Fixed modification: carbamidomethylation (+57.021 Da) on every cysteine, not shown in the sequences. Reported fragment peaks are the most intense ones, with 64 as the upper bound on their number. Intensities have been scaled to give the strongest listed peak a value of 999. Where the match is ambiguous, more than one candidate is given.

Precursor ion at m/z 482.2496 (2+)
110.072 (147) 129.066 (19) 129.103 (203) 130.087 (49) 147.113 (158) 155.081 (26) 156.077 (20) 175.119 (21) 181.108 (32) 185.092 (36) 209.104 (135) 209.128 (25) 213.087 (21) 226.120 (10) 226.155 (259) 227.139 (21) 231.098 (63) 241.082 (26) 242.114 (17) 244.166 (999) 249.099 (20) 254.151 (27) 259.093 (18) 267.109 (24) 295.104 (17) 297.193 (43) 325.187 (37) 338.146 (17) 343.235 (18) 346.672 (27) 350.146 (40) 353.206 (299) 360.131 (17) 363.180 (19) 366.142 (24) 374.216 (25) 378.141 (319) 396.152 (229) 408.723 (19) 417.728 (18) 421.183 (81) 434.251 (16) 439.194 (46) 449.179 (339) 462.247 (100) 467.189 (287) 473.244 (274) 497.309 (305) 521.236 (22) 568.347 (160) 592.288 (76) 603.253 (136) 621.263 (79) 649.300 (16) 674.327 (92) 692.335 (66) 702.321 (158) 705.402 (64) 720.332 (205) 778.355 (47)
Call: EEHAPGVPK
Match confidence: confident, 99%
Elemental formula: C42H66N12O14 | Precursor mass error: +2.6 ppm | Explained intensity: 87% | Bonds covered: 7 of 8 | Precursor neutral mass: 962.485 Da | Order not fixed by the main ion series: P5-G6
Ion assignments:
  147.113 y_1
  244.166 y_2
  343.235 y_3
  497.309 y_5
  568.347 y_6
  705.402 y_7
  353.206 y_7 2+
  417.728 y_8 2+
  259.093 b_2
  396.152 b_3
  467.189 b_4
  621.263 b_6
  720.332 b_7
  129.103 y_1-H2O
  130.087 y_1-NH3
  226.155 y_2-H2O
  227.139 y_2-NH3
  408.723 y_8-H2O 2+
  241.082 b_2-H2O
  378.141 b_3-H2O
  449.179 b_4-H2O
  603.253 b_6-H2O
  702.321 b_7-H2O
  231.098 a_2
  439.194 a_4
  692.335 a_7
  473.244 parent-H2O 2+
  155.081 internal PG
  181.108 internal HA-CO
  209.104 internal HA
  226.120 internal APG
  249.099 internal EH-H2O
  254.151 internal PGV
  267.109 internal EH
  325.187 internal APGV
  338.146 internal EHA
  363.180 internal HAPG
  110.072 immonium H

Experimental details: Taxonomy: Homo sapiens. Which fragmentation method? HCD.